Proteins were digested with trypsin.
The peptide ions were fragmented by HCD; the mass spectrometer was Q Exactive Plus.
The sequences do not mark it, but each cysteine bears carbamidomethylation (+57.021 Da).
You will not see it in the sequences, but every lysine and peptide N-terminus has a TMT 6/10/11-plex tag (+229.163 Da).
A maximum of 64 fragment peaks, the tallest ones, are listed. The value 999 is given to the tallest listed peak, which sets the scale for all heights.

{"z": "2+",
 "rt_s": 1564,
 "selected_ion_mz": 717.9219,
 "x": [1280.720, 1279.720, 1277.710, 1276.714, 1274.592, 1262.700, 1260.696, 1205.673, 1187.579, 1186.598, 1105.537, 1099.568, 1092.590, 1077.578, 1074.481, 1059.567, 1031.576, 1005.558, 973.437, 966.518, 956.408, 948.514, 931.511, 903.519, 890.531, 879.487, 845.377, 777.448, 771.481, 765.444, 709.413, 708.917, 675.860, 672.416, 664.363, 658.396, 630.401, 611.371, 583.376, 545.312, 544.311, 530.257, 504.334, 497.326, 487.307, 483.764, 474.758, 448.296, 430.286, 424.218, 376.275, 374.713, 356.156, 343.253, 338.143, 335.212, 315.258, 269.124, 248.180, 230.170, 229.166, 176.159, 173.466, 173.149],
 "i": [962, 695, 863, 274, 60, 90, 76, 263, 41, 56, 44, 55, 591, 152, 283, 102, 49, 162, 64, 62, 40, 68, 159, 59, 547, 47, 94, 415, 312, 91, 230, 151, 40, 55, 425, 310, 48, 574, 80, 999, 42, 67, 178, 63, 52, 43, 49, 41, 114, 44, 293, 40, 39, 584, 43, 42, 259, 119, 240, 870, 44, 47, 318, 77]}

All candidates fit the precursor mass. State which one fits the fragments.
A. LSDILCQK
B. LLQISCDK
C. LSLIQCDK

A, i.e. LSDILCQK. Matched b and y ions: 14 for A, 4 for B and 6 for C.

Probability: 99%
Explained peaks:
mz,ion
230.170,whole tag
315.258,a1
343.253,b1
376.275,y1
430.286,b2
487.307,y2-NH3
504.334,y2
545.312,b3
630.401,a4
658.396,b4
664.363,y3
708.917,precursor-H2O²⁺
709.413,precursor-NH3²⁺
771.481,b5
777.448,y4
890.531,y5
903.519,a6
931.511,b6
1005.558,y6
1031.576,a7
1059.567,b7
1092.590,y7